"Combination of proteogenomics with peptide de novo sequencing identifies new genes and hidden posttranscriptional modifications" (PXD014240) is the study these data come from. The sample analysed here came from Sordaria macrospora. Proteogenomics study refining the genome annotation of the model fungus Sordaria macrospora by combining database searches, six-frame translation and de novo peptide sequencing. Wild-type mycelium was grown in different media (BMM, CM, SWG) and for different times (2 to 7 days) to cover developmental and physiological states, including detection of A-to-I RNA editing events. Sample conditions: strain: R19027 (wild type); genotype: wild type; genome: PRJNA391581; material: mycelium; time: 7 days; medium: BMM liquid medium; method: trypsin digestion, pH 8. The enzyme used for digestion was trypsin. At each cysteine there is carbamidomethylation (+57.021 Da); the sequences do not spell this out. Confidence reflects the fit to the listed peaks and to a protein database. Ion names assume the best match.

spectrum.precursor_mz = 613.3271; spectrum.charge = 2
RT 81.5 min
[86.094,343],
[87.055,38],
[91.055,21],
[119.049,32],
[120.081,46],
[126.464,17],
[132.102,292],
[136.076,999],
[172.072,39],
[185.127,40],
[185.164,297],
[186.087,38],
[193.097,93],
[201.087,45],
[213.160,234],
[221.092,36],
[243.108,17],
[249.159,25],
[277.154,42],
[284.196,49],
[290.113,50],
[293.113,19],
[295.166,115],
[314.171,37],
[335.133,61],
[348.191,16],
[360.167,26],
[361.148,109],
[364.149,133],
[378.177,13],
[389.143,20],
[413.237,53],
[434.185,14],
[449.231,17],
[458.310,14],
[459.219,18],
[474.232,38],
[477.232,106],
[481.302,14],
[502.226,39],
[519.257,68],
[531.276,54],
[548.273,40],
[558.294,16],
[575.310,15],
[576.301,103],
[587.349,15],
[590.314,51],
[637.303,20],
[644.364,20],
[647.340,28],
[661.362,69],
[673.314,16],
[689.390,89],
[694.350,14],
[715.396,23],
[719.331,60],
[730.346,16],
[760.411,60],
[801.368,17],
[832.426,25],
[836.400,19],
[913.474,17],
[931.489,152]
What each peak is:
m/z 86.094: imm L/I
m/z 87.055: imm N
m/z 132.102: y1
m/z 136.076: imm Y
m/z 172.072: internal NG
m/z 185.127: internal LA
m/z 185.164: a2
m/z 186.087: internal AN
m/z 193.097: internal GY-CO
m/z 201.087: internal AE
m/z 213.160: b2
m/z 221.092: internal GY
m/z 243.108: internal ANG
m/z 277.154: y2-H2O
m/z 284.196: b3
m/z 293.113: internal EY
m/z 295.166: y2
m/z 314.171: internal LAE
m/z 335.133: internal NGY
m/z 348.191: internal YLA
m/z 364.149: internal AEY
m/z 413.237: b4
m/z 477.232: internal LAEY
m/z 558.294: b5-H2O
m/z 576.301: b5
m/z 689.390: b6
m/z 760.411: b7
m/z 913.474: b9-H2O
m/z 931.489: b9
Best match: VLAEYLANGYL
Probability: 99%
Calculated monoisotopic mass: 1224.6390 Da
Mass error: +0.5 ppm
Matched intensity: 77%
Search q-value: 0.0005
Protein match: RRM domain-containing protein (SMACR_00702, A0A8S8ZWS9)
Protein's organism: Sordaria macrospora
Neutral mass: 1224.640 Da
Peptide ends: one end was not made by the enzyme
Residues the ladder does not order: V1-L2, N8-G9